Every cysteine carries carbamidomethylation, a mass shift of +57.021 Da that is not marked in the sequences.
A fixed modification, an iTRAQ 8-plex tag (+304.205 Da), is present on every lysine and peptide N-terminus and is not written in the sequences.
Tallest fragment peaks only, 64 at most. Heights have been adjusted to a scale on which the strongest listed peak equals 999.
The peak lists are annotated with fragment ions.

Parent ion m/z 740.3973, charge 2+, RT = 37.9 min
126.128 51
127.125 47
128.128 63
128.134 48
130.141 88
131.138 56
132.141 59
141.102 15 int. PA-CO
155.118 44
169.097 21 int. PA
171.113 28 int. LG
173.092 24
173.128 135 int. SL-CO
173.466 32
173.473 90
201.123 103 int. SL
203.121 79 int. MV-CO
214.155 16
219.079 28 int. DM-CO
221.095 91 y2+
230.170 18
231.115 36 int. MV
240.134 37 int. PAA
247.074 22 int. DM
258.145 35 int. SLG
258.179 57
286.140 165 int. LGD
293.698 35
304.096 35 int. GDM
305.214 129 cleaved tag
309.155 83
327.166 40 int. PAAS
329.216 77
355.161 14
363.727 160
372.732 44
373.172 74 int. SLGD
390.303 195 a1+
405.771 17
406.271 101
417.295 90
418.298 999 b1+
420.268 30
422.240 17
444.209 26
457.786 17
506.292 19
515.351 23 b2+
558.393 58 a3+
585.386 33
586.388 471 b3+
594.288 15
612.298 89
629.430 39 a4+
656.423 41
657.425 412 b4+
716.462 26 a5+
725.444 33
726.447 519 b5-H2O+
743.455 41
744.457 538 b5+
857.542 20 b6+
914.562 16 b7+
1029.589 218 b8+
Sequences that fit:
- LPAASLGDMVMA, 99%
Molecular formula: C57[13C]7H110N15[15N]O19S2; Calculated monoisotopic mass: 1478.7780 Da; Matched intensity: 73%; Cleavages seen: 9 of 11; Protein match: Large ribosomal subunit protein uL14A (RPL23A, P0CX41); Residues: 49-60; Species: Saccharomyces cerevisiae; Observed mass: 1478.780 Da; Peptide ends: one end was not made by the enzyme

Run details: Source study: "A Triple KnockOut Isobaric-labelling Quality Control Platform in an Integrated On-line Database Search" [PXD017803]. Sampled organism(s): Saccharomyces cerevisiae. The study presents a quality control platform for isobaric-tag (TMTpro) quantification built on a Triple Knock-Out yeast digest standard, in which knockout channels reveal ratio compression from ion interference. Labelled standard digests are acquired with different acquisition methods to compare interference and instrument performance. The proteins had been digested by trypsin. Frag. method: HCD.